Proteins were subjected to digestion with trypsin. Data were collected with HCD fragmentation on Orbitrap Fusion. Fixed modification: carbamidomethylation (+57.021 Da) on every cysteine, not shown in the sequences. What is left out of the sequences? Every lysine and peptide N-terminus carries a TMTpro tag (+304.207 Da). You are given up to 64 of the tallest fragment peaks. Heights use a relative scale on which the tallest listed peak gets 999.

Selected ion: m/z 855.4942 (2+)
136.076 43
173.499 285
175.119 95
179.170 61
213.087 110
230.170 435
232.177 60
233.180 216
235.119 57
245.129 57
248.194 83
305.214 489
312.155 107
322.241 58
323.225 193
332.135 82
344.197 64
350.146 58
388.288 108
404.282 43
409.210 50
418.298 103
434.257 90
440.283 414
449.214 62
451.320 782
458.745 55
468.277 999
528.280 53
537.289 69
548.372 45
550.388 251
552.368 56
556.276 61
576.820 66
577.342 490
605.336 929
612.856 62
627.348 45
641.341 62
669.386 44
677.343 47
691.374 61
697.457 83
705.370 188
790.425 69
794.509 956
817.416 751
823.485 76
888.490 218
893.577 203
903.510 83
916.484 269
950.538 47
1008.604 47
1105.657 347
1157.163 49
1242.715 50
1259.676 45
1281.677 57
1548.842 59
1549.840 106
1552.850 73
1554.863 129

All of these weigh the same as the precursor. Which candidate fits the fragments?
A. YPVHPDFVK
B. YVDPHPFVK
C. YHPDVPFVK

Candidate C. In terms of matched b and y ions, the counts are 6 for A, 9 for B and 15 for C.

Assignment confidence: 0.99
Ion assignments: 451.32: y1; 550.39: y2; 697.46: y3; 794.51: y4; 893.58: y5; 1008.60: y6; 1105.66: y7; 1242.72: y8; 468.28: b1; 605.34: b2; 817.42: b4; 409.21: b4^2; 916.48: b5; 458.75: b5^2; 1259.68: b8; 612.86: y8-H2O^2; 440.28: a1; 577.34: a2; 888.49: a5; 213.09: int. PD; 235.12: int. HP; 245.13: int. PF; 312.16: int. PDV; 344.20: int. VPF; 350.15: int. HPD; 449.21: int. HPDV; 556.28: int. PDVPF; 136.08: imm Y; 305.21: intact tag